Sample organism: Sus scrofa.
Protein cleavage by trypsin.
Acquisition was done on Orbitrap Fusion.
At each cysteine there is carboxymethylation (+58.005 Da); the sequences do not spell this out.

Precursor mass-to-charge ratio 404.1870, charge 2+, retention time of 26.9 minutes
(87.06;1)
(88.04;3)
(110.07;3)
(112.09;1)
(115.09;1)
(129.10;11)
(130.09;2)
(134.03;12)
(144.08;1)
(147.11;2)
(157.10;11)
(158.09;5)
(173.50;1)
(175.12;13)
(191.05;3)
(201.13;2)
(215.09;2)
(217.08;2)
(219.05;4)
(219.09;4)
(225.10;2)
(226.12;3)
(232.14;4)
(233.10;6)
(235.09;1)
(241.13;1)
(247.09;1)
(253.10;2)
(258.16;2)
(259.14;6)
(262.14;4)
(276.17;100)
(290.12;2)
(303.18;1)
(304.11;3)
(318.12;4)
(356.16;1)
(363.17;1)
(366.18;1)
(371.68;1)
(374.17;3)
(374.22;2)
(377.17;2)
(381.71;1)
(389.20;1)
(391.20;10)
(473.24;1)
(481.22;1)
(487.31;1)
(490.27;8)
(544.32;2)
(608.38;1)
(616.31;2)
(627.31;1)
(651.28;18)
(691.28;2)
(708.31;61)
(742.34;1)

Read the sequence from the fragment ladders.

The 2+ precursor at m/z 404.1870 corresponds to a neutral mass of 806.359 Da.

y ladder (C-terminus first), start = water + proton (19.018):
y1 175.12: +156.10 = R
y2 276.17: +101.05 = T
y3 391.20: +115.03 = D
y4 490.27: +99.07 = V
y5 651.28: +161.01 = C(+58.01)
y6 708.31: +57.03 = G
Step from the last y ion to MH+: 99.06 = V

b-ion ladder, read starting at the N-terminus, from a single proton (1.007):
b? 157.10: +156.09 = a gap (could be R, or G + V, in either order)
b? 318.12: +161.02 = C(+58.01)

Match = VGCVDTR, mass (calc.) = 806.359 Da.

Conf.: secure
Assigned peaks:
88.04 → Imm-D
112.09 → Imm-R-NH3
129.10 → a2
157.10 → b2
158.09 → y1-NH3
175.12 → y1
191.05 → int. GC-CO
217.08 → int. DT
219.05 → int. GC
258.16 → y2-H2O
259.14 → y2-NH3
276.17 → y2
290.12 → a3
318.12 → b3
374.17 → y3-NH3
391.20 → y3
473.24 → y4-NH3
490.27 → y4
651.28 → y5
691.28 → y6-NH3
708.31 → y6